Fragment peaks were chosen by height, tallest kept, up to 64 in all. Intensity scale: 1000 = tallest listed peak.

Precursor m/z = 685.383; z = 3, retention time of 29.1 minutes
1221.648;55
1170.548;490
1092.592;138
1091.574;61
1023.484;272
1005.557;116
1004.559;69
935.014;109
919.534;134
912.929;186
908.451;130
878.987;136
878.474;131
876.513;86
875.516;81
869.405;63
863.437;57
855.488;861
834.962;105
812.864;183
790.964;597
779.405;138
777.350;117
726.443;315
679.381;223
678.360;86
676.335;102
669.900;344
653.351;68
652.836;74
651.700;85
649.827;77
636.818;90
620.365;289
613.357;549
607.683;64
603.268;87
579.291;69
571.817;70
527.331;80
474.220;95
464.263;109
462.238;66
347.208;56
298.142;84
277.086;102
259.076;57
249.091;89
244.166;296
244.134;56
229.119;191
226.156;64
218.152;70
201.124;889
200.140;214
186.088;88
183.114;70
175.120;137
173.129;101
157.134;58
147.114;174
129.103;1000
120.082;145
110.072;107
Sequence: TDKEELVGEALRGLPLSAR
Chance of being right: 90%
Mods: none
Chemical formula: C88H152N26O30
Matched intensity: 34%
Backbone bonds with an ion: 9 of 18
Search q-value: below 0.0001
Species: Acididesulfobacillus acetoxydans
Measured neutral mass: 2053.127 Da
Residues whose order the peaks leave open: G8-E9, A10-A18
Peak annotations: y1 175.120, b4 474.220, y10^2 527.331, b5 603.268, y17^3 613.357, y12^2 620.365, y18^3 651.700, y13^2 669.900, p-H2O^3 679.381, y14^2 726.443, y15^2 790.964, y16^2 855.488, y17^2 919.534
Apparently also in the isolation window: AKFDETVDAAFR (2+, m/z 685.35): b2 200.140, b3 347.208, b4 462.238, y4 464.263, y5 579.291, y6 678.360, y7 779.405, y8 908.451, y9 1023.484, y10 1170.548

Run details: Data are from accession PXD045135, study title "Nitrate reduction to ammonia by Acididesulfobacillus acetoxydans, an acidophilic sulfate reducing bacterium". The sample originates from Acididesulfobacillus acetoxydans. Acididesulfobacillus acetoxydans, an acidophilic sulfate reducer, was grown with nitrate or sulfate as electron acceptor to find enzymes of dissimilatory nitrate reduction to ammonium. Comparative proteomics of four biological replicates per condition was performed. Sample conditions: strain: DSM 29876; material: cells; medium: anoxic basal medium with glycerol and yeast extract; time: mid-exponential phase; treatment: nitrate as electron acceptor (20 mM nitrate). Digestion protease: trypsin. MS instrument: Orbitrap Exploris 480 | fragmentation: HCD.